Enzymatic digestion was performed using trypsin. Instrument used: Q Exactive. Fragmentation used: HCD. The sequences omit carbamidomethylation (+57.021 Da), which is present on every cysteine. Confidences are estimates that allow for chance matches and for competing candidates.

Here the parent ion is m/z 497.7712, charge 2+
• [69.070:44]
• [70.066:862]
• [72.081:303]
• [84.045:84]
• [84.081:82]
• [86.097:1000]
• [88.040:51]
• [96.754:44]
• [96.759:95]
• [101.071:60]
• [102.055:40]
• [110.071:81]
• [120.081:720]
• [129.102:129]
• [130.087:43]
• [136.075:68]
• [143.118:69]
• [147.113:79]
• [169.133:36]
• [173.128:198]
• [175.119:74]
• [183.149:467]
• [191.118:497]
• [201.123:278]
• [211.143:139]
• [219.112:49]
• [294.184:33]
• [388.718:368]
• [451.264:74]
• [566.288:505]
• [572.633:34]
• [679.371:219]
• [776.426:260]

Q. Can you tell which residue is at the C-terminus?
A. Arginine, R.

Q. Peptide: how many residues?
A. It contains 8 residues.

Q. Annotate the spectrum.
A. 175.119 = y1; 451.264 = y3; 566.288 = y4; 679.371 = y5; 776.426 = y6; 388.718 = y6++; 219.112 = b2; 191.118 = a2; 183.149 = int(PI-CO); 211.143 = int(PI); 70.066 = immonium P; 86.097 = immonium L/I; 88.040 = immonium D; 120.081 = immonium F; 136.075 = immonium Y

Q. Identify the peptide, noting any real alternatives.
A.
- AFPIDLYR (99%)

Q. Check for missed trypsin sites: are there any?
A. No site was missed.

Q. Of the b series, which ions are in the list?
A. b2.

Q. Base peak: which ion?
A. m/z 86.097: immonium L/I, the immonium ion of leucine or isoleucine.